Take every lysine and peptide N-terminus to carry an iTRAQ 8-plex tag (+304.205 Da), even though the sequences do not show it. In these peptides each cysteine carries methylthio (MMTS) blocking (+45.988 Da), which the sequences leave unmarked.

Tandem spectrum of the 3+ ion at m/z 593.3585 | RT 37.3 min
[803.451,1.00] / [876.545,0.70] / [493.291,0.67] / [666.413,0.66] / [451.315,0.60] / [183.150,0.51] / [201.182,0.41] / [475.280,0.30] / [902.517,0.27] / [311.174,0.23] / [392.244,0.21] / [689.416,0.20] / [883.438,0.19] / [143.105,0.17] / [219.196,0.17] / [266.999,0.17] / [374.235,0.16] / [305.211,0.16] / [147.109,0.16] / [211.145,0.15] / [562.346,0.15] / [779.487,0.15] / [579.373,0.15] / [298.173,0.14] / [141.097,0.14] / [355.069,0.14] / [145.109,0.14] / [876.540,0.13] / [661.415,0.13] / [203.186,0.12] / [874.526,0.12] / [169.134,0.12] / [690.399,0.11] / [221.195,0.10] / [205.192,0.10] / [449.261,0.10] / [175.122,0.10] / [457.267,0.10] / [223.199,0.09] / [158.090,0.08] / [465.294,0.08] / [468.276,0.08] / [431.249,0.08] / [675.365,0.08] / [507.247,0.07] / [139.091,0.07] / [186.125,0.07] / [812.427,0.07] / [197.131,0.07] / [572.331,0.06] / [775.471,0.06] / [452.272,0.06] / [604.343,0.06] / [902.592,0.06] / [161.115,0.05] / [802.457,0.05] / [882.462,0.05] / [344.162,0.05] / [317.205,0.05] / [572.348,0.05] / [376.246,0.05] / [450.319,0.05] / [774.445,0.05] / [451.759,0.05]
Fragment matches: 451.315 is y1 +K, 579.373 is y2 +Q, 666.413 is y3 +S, 779.487 is y4 +I, 876.545 is y5 +P, 392.244 is b1 +S, 493.291 is b2 +T, 689.416 is b4 +PV, 803.451 is b5 +N, 902.517 is b6 +V, 475.280 is b2-H2O, 572.331 is b3-H2O, 465.294 is a2, 562.346 is a3, 661.415 is a4, 874.526 is a6, 183.150 is internal PI-CO, 211.145 is internal PI, 298.173 is internal TPV, 305.211 is intact tag
Proposed sequence: STPVNVPISQK
Estimated probability: 99%
Calculated mass: 1777.0559 Da
Bond coverage: 9 of 10
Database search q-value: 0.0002
From protein: Programmed cell death 6-interacting protein (PDCD6IP, Q8WUM4)
Residues: 340-350
Order not shown by the fragments: P3-V4

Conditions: Organism(s): Homo sapiens. Sample details: strain: Calu-3; material: cells. Proteins were digested with trypsin. The peptides were measured on TripleTOF 5600.